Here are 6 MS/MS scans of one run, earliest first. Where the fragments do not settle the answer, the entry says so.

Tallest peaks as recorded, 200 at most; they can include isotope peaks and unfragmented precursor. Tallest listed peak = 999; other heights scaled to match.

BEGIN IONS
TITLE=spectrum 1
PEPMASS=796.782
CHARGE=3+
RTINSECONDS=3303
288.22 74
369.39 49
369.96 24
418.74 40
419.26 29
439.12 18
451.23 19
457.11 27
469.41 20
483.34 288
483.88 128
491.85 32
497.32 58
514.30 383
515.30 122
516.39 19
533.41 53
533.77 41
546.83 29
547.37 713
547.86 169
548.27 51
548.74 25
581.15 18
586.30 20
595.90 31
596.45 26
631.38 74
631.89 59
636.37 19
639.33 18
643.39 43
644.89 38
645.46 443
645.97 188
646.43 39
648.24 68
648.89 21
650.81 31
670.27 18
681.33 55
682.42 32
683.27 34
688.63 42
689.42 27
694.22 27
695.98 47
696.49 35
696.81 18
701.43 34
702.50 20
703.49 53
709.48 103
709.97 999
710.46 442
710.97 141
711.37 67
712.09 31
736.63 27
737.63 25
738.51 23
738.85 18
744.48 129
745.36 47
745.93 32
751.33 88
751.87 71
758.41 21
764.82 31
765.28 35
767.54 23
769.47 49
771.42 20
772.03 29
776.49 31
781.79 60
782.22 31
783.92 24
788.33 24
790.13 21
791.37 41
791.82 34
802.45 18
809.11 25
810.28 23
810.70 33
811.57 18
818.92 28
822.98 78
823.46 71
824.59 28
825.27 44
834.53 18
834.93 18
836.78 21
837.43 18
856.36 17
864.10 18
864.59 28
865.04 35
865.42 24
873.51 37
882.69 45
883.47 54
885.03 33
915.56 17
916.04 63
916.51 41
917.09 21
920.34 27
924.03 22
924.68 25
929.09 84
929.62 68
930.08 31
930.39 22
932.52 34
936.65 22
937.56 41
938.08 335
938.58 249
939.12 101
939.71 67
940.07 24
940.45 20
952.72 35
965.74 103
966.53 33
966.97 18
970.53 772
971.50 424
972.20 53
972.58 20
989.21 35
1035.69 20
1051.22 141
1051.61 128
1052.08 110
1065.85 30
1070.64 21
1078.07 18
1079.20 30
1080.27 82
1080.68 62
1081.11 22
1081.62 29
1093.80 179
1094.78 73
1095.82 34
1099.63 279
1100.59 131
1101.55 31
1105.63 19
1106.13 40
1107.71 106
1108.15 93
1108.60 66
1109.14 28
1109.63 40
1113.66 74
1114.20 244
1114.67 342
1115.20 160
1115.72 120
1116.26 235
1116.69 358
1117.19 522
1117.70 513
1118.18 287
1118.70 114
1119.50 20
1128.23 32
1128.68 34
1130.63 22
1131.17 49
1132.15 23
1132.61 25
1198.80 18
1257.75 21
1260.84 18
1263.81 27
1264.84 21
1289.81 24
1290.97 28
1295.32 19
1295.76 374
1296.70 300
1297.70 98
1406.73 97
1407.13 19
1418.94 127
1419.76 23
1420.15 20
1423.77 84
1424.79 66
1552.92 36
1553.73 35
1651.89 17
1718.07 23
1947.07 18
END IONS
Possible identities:
1. [TMTpro]-K[TMTpro]VEQPVEPETEPELR - 99%
Modified residues: a TMTpro tag on the N-terminus and a TMTpro tag on K1
Bonds covered: 12 of 14
Marked peaks: {"288.22": "y2", "514.30": "y4", "643.39": "y5", "744.48": "y6", "873.51": "y7", "970.53": "y8", "1099.63": "y9", "1295.76": "y11", "1423.77": "y12", "1552.92": "y13", "1651.89": "y14", "965.74": "b3", "483.34": "b3(2+)", "1093.80": "b4", "547.37": "b4(2+)", "1289.81": "b6", "645.46": "b6(2+)", "1418.94": "b7", "709.97": "b7(2+)", "938.08": "b11(2+)", "1051.22": "b13(2+)", "1107.71": "b14(2+)", "497.32": "y4-17", "1406.73": "y12-17", "929.09": "b11-18(2+)", "515.30": "y4 iso1", "745.36": "y6 iso1", "971.50": "y8 iso1", "1094.78": "b4 iso1", "1100.59": "y9 iso1", "1296.70": "y11 iso1", "1419.76": "b7 iso1", "1424.79": "y12 iso1", "1553.73": "y13 iso1"}

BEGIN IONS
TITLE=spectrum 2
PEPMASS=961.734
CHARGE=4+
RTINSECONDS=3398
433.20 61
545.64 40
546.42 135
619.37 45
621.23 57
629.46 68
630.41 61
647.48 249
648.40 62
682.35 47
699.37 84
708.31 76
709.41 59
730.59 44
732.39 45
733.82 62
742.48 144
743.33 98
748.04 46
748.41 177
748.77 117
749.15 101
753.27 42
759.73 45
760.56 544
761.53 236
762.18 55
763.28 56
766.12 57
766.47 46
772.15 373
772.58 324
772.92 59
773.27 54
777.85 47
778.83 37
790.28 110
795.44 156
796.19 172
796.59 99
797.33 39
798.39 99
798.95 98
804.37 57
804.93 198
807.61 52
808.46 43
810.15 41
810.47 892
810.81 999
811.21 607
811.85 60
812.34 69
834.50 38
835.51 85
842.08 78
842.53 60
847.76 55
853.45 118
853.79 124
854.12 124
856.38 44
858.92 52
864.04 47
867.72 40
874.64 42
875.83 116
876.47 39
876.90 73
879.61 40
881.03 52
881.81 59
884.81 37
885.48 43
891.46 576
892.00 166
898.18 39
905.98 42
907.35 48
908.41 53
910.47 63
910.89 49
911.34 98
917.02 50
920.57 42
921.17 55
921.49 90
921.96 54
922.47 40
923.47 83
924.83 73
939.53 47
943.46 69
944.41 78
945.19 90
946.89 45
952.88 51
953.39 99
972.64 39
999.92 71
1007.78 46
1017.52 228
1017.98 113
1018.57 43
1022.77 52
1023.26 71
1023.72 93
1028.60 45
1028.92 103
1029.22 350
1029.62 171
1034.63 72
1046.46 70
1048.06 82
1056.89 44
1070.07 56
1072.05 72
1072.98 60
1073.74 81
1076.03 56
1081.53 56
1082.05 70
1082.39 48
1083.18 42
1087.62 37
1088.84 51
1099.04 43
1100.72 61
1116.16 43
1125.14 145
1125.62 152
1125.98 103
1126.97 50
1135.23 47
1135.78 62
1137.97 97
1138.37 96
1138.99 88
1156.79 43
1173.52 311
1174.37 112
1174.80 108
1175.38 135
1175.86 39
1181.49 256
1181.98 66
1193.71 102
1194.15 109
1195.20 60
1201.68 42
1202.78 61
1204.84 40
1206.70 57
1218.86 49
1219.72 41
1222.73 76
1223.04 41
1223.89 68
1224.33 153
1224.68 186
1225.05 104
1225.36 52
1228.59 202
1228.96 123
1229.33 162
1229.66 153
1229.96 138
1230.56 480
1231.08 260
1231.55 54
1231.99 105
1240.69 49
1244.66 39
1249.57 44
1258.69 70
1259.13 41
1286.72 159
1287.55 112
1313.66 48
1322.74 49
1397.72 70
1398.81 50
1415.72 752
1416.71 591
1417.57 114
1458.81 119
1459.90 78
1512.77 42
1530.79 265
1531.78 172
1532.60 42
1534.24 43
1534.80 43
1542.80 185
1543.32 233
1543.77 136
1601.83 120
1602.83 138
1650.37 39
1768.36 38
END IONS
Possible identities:
1. [TMTpro]-QITIPSQEQEHSQK[TMTpro]AN[Deamidated]EISYQSSSTEER - 85%
2. [TMTpro]-QITIPSQEQEHSQK[TMTpro]ANEISYQ[Deamidated]SSSTEER - 5%
Modified residues: a TMTpro tag on the N-terminus, a TMTpro tag on K14 and deamidation on N16
Bonds covered: 14 of 27
Marked peaks (first sequence): {"795.44": "y7", "923.47": "y8", "1173.52": "y10", "1286.72": "y11", "1415.72": "y12", "1530.79": "y13", "1601.83": "y14", "1125.14": "y17(2+)", "1193.71": "y18(2+)", "1542.80": "y24(2+)", "1029.22": "y24(3+)", "546.42": "b2", "647.48": "b3", "760.56": "b4", "1201.68": "b8", "1458.81": "b10", "798.39": "b11(2+)", "772.15": "b15(3+)", "810.81": "b16(3+)", "891.46": "b18(3+)", "1224.33": "b27(3+)", "1397.72": "y12-18", "629.46": "b3-18", "1017.52": "y15(2+) or b21(3+)", "1137.97": "y27(3+) or b25(3+)", "648.40": "b3 iso1", "761.53": "b4 iso1", "1174.37": "y10 iso1", "1287.55": "y11 iso1", "1398.81": "y12-18 iso1", "1416.71": "y12 iso1", "1459.90": "b10 iso1", "1531.78": "y13 iso1", "1602.83": "y14 iso1"}

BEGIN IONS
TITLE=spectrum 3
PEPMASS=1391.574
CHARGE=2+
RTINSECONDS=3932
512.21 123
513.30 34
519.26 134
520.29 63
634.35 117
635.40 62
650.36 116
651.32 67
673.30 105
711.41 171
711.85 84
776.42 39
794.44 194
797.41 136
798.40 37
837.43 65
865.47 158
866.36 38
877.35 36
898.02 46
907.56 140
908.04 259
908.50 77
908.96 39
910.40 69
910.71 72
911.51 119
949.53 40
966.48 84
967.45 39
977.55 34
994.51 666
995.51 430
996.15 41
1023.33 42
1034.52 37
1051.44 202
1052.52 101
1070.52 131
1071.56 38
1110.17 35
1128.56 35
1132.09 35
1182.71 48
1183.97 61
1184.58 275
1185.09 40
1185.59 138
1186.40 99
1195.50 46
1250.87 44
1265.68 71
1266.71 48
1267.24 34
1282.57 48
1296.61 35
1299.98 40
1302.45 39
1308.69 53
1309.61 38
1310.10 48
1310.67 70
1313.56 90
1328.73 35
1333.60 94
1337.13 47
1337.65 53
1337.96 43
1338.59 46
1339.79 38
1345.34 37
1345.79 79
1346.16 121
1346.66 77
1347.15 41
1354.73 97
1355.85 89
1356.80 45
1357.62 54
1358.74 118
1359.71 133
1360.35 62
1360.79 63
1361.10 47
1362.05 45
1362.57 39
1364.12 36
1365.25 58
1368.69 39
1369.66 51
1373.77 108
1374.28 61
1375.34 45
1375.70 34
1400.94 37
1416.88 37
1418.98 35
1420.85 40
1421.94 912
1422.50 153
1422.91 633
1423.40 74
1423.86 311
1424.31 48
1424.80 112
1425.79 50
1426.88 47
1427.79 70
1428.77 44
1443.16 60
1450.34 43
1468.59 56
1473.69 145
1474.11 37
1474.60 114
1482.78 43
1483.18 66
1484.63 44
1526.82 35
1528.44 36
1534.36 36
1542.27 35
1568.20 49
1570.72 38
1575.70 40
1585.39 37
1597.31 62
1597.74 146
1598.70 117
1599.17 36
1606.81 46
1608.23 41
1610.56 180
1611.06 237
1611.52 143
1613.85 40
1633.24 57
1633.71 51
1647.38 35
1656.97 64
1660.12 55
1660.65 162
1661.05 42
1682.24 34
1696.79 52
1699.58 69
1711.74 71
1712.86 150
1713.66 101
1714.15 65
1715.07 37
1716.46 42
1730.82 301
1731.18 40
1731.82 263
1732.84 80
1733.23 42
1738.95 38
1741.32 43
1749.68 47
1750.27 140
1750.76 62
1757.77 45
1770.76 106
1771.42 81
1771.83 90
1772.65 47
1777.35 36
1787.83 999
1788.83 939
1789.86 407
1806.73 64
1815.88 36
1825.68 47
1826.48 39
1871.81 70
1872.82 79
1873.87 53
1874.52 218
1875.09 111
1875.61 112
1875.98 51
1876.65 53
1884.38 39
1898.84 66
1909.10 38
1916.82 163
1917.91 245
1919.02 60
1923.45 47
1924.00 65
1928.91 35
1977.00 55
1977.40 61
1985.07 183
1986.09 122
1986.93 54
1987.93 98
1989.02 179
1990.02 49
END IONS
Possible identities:
1. [TMTpro]-AGSNC[Carbamidomethyl]AEGPC[Carbamidomethyl]C[Carbamidomethyl]ENC[Carbamidomethyl]LFMSQER as its M+1 isotope - 98%
Modified residues: a TMTpro tag on the N-terminus, carbamidomethylation on C5, carbamidomethylation on C10, carbamidomethylation on C11 and carbamidomethylation on C14
Bonds covered: 14 of 20
Marked peaks: {"519.26": "y4", "650.36": "y5", "797.41": "y6", "1070.52": "y8", "1184.58": "y9", "1313.56": "y10", "1473.69": "y11", "1633.71": "y12", "1730.82": "y13", "1787.83": "y14", "1916.82": "y15", "1987.93": "y16", "634.35": "b4", "794.44": "b5", "865.47": "b6", "994.51": "b7", "1051.44": "b8", "1308.69": "b10", "1468.59": "b11", "1597.74": "b12", "1711.74": "b13", "1871.81": "b14", "1296.61": "y10-17", "1770.76": "y14-17", "776.42": "b5-18", "977.55": "b7-17", "1034.52": "b8-17", "837.43": "a6", "966.48": "a7", "635.40": "b4 iso1", "798.40": "y6 iso1", "866.36": "b6 iso1", "995.51": "b7 iso1", "1071.56": "y8 iso1", "1309.61": "b10 iso1", "1598.70": "b12 iso1", "1788.83": "y14 iso1", "1872.82": "b14 iso1"}

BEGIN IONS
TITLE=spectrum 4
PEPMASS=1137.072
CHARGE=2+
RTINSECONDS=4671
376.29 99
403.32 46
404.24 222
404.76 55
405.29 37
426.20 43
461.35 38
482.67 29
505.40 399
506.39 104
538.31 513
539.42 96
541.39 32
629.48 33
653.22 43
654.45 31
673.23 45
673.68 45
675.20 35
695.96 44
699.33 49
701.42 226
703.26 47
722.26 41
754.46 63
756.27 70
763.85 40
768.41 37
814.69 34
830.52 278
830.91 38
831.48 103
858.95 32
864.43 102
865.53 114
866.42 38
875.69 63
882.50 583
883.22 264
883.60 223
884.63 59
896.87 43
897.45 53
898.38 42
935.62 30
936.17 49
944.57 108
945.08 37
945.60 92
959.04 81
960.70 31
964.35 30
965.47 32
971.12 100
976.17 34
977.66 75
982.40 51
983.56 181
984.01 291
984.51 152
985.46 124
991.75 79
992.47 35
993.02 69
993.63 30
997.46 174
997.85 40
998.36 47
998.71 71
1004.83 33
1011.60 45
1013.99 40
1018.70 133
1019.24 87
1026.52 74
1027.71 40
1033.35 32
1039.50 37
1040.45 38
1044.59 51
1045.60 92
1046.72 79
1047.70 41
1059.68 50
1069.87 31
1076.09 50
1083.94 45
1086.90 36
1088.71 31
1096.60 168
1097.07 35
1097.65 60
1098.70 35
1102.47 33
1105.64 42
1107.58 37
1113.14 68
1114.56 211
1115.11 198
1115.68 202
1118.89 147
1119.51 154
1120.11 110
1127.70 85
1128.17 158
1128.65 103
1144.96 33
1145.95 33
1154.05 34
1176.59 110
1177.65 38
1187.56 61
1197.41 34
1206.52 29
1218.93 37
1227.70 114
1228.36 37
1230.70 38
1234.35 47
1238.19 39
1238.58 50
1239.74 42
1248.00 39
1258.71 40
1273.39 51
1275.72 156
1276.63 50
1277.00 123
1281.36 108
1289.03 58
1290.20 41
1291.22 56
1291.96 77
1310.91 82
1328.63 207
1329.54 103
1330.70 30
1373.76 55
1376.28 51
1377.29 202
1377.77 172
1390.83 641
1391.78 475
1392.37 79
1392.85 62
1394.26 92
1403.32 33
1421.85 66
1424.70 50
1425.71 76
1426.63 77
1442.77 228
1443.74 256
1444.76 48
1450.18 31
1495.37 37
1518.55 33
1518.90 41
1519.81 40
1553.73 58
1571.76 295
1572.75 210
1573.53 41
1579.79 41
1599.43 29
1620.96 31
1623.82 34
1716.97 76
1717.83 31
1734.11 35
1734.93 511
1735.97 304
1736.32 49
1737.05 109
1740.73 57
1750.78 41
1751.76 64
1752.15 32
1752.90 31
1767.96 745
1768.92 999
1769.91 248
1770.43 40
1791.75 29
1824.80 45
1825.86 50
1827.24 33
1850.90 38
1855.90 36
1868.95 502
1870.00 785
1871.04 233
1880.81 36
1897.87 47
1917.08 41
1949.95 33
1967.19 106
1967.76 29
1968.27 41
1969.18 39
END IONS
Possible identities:
1. [TMTpro]-VTPVENTMVDQTDYSIR as its M+1 isotope - 99%
Modified residues: a TMTpro tag on the N-terminus
Bonds covered: 11 of 16
Marked peaks: {"538.31": "y4", "754.46": "y6", "882.50": "y7", "997.46": "y8", "1096.60": "y9", "1227.70": "y10", "1328.63": "y11", "1442.77": "y12", "1571.76": "y13", "1767.96": "y15", "1868.95": "y16", "404.24": "b1", "505.40": "b2", "701.42": "b4", "830.52": "b5", "944.57": "b6", "1045.60": "b7", "1176.59": "b8", "1275.72": "b9", "1390.83": "b10", "1518.90": "b11", "1734.93": "b13", "864.43": "y7-18", "865.53": "y7-17", "1424.70": "y12-18", "1425.71": "y12-17", "1553.73": "y13-18", "1850.90": "y16-18", "1258.71": "b9-17", "1373.76": "b10-17", "1716.97": "b13-18", "376.29": "a1", "1870.00": "a14", "1127.70": "prec-18(2+)", "506.39": "b2 iso1", "539.42": "y4 iso1", "866.42": "y7-17 iso1", "1177.65": "b8 iso1", "1276.63": "b9 iso1", "1329.54": "y11 iso1", "1391.78": "b10 iso1", "1426.63": "y12-17 iso1", "1443.74": "y12 iso1", "1519.81": "b11 iso1", "1572.75": "y13 iso1", "1735.97": "b13 iso1", "1768.92": "y15 iso1"}

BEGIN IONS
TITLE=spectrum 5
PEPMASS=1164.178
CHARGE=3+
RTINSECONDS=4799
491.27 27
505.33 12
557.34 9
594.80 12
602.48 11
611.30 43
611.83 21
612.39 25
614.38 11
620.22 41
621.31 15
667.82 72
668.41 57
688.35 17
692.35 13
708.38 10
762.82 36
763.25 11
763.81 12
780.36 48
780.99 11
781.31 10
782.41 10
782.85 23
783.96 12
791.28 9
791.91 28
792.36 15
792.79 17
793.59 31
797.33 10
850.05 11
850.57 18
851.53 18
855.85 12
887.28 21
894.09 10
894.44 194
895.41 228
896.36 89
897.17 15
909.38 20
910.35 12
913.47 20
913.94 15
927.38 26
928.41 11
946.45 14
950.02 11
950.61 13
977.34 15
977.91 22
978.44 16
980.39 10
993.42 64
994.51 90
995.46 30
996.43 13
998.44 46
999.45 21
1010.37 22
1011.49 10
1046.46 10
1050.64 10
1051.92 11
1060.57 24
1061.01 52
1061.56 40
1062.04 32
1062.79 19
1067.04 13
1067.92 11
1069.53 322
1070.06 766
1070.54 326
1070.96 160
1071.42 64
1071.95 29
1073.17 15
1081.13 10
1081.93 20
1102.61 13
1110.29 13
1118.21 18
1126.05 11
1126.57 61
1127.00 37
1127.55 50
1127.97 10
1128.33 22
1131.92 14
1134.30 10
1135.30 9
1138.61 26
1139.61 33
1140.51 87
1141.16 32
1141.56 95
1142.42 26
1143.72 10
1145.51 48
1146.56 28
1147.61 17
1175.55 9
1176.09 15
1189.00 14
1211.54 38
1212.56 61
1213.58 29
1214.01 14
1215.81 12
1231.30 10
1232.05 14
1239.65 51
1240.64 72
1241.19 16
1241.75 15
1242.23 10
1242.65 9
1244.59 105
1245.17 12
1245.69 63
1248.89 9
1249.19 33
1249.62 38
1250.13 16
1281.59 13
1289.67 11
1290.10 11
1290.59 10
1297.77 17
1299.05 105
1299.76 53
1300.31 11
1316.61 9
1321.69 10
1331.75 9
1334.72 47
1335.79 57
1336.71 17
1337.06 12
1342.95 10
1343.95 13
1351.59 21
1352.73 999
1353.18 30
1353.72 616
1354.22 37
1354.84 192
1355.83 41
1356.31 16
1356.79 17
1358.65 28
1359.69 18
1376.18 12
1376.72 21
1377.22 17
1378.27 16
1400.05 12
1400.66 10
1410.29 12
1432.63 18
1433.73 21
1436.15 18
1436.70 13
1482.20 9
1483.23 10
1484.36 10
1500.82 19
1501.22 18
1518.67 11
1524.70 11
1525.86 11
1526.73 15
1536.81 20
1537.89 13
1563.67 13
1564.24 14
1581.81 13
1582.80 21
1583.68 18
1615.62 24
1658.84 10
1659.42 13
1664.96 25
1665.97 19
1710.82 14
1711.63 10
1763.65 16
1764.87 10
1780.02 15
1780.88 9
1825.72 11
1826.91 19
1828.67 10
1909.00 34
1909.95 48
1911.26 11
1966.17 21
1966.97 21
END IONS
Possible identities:
1. [TMTpro]-WSNTGC[Carbamidomethyl]QTLPSQDEGPSEAFVN[Deamidated]C[Carbamidomethyl]DENSR - 35%
2. [TMTpro]-WSNTGC[Carbamidomethyl]QTLPSQ[Deamidated]DEGPSEAFVNC[Carbamidomethyl]DENSR - 25%
3. other - 40%
Marked peaks (first sequence): {"780.36": "y6", "895.41": "y7", "994.51": "y8", "1141.56": "y9", "1212.56": "y10", "1582.80": "y14", "791.91": "y14(2+)", "977.91": "y17(2+)", "1070.06": "y19(2+)", "1126.57": "y20(2+)", "491.27": "b1", "793.59": "b4", "1138.61": "b7", "1239.65": "b8", "1352.73": "b9", "1664.96": "b12", "1909.00": "b14", "1140.51": "b18(2+)", "1249.19": "b20(2+)", "1299.05": "b21(2+)", "1334.72": "b9-18", "1335.79": "b9-17", "896.36": "y7 iso1", "995.46": "y8 iso1", "1142.42": "y9 iso1", "1213.58": "y10 iso1", "1336.71": "b9-17 iso1", "1583.68": "y14 iso1", "1665.97": "b12 iso1", "1909.95": "b14 iso1"}

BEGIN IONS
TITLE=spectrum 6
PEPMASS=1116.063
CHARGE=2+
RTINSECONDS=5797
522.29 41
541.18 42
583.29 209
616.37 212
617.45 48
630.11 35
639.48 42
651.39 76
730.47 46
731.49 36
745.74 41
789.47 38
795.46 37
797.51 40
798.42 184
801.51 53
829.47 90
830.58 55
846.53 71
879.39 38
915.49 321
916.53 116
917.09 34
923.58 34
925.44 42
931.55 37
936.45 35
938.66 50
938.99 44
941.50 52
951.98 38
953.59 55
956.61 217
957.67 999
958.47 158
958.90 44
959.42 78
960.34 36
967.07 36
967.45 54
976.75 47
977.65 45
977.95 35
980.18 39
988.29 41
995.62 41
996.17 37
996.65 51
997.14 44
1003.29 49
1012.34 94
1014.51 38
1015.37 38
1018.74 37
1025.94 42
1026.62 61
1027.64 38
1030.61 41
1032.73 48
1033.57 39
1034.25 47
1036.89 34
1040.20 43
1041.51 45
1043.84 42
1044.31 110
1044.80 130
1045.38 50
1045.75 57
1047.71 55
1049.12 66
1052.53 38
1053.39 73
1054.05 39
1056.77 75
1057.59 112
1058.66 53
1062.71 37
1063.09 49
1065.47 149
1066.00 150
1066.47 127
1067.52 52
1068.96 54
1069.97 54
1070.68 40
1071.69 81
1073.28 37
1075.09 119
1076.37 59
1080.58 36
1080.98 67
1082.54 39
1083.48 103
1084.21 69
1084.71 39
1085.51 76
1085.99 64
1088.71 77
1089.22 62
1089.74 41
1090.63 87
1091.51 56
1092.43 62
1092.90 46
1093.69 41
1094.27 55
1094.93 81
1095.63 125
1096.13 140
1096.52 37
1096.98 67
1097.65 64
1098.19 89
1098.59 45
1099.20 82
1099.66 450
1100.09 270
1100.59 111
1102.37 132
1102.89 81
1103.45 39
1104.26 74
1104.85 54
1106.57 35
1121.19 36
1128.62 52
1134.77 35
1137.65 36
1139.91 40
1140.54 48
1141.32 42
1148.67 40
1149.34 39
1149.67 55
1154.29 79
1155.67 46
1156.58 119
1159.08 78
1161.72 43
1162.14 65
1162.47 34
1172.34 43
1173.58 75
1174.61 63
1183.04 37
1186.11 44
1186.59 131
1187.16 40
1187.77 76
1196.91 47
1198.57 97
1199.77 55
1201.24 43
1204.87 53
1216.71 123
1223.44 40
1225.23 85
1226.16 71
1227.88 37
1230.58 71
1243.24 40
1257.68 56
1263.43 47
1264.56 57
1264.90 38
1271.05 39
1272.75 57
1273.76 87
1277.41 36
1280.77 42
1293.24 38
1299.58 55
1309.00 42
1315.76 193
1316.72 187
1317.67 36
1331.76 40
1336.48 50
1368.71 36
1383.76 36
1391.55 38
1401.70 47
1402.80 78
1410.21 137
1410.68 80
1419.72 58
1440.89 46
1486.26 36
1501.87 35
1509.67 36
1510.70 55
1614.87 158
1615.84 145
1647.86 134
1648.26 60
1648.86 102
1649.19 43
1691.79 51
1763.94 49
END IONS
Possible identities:
1. [TMTpro]-YDFVEVEEPSDGTILGR as its M+1 isotope - 90%
Modified residues: a TMTpro tag on the N-terminus
Bonds covered: 8 of 16
Marked peaks: {"616.37": "y6", "915.49": "y9", "1173.58": "y11", "1401.70": "y13", "1647.86": "y15", "583.29": "b2", "730.47": "b3", "829.47": "b4", "958.47": "b5", "1057.59": "b6", "1186.59": "b7", "1315.76": "b8", "1614.87": "b11", "1156.58": "y11-17", "617.45": "y6 iso1", "830.58": "b4 iso1", "916.53": "y9 iso1", "1058.66": "b6 iso1", "1174.61": "y11 iso1", "1316.72": "b8 iso1", "1615.84": "b11 iso1"}

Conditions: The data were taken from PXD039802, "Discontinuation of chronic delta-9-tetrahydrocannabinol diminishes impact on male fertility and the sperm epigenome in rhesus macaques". The analysed material came from Macaca mulatta. Conditions of this sample: run type: fraction series; material: seminal fluid; mixed conditions: pre-THC, moderate THC, heavy THC and post-discontinuation samples plus pooled reference. The protease used was trypsin. Data were collected on Orbitrap Fusion. Fragments were measured at unit resolution, so match them within 0.5 m/z.